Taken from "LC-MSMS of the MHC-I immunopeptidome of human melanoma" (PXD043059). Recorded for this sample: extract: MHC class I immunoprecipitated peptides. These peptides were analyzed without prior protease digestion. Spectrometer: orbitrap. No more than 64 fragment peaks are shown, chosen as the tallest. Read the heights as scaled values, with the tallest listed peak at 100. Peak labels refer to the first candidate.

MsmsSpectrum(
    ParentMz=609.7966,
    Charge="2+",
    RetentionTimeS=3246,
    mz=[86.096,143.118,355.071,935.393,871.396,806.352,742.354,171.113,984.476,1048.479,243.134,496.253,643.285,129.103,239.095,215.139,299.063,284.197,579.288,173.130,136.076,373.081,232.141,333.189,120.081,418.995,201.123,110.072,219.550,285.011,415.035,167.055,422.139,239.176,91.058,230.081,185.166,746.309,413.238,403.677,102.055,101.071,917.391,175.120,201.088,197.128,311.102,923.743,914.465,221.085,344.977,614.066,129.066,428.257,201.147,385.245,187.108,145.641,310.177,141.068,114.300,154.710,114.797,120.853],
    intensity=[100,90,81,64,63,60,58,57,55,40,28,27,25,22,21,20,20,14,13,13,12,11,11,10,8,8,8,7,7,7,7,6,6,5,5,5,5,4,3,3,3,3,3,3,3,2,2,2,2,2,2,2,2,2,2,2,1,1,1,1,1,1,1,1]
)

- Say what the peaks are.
  175.120 is y1, 232.141 is y2, 333.189 is y3, 496.253 is y4, 643.285 is y5, 806.352 is y6, 403.677 is y6++, 935.393 is y7, 1048.479 is y8, 171.113 is b2, 284.197 is b3, 413.238 is b4, 579.288 is y5-CH4SO, 742.354 is y6-CH4SO, 871.396 is y7-CH4SO, 917.391 is y7-H2O, 984.476 is y8-CH4SO, 143.118 is a2, 385.245 is a4, 215.139 is int IE-CO, 243.134 is int IE, 86.096 is Imm-L/I, 102.055 is Imm-E, 136.076 is Imm-Y

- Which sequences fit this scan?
  AVIEYM[Oxidation]YTGR (prob. 99%)

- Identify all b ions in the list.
  b2, b3 and b4.

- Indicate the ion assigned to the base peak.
  The ion at m/z 86.096 is Imm-L/I, corresponding to the immonium ion of leucine or isoleucine.

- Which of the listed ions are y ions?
  y1, y2, y3, y4, y5, y6, y7 and y8.

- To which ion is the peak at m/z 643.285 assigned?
  m/z 643.285 is assigned as y5, that is, the last 5 residues (MYTGR), charge 1+.